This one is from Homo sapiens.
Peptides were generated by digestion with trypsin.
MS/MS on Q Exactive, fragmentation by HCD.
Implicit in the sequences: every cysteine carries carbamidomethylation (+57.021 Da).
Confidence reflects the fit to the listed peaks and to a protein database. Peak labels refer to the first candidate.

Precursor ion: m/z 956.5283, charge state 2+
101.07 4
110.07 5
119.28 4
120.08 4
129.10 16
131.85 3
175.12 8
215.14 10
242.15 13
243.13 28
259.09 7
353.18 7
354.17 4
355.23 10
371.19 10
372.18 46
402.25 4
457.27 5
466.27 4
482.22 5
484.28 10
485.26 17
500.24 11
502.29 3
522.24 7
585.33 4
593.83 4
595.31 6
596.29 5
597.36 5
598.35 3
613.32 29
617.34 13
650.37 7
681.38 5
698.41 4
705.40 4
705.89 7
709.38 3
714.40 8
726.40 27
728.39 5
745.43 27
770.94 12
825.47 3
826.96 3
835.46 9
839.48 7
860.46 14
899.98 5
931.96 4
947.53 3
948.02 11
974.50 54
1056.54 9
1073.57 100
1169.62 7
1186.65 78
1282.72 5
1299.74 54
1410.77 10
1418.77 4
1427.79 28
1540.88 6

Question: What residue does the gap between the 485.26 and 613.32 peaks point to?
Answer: The step is 128.06; glutamine (Q) has residue mass 128.06 and matches it.

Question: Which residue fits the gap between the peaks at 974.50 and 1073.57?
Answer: With a residue mass of 99.07, valine (V) matches the gap of 99.07.

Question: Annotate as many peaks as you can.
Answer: 175.12 -> y1; 402.25 -> y3; 617.34 -> y5; 745.43 -> y6; 860.46 -> y7; 974.50 -> y8; 1073.57 -> y9; 1186.65 -> y10; 593.83 -> y10^2; 1299.74 -> y11; 650.37 -> y11^2; 1427.79 -> y12; 714.40 -> y12^2; 1540.88 -> y13; 770.94 -> y13^2; 835.46 -> y14^2; 899.98 -> y15^2; 243.13 -> b2; 372.18 -> b3; 485.26 -> b4; 613.32 -> b5; 726.40 -> b6; 839.48 -> b7; 1056.54 -> y9-NH3; 1169.62 -> y10-NH3; 1282.72 -> y11-NH3; 1410.77 -> y12-NH3; 705.40 -> y12-H2O^2; 705.89 -> y12-NH3^2; 354.17 -> b3-H2O; 595.31 -> b5-H2O; 596.29 -> b5-NH3; 709.38 -> b6-NH3; 215.14 -> a2; 457.27 -> a4; 585.33 -> a5; 698.41 -> a6; 947.53 -> parent-H2O^2; 948.02 -> parent-NH3^2; 242.15 -> int LQ; 259.09 -> int EE; 353.18 -> int ELQ-H2O; 355.23 -> int LQL; 371.19 -> int ELQ; 484.28 -> int ELQL; 500.24 -> int EELQ; 101.07 -> imm Q

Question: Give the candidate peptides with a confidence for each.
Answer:
* IEELQLIVNDKSQNLR, 0.99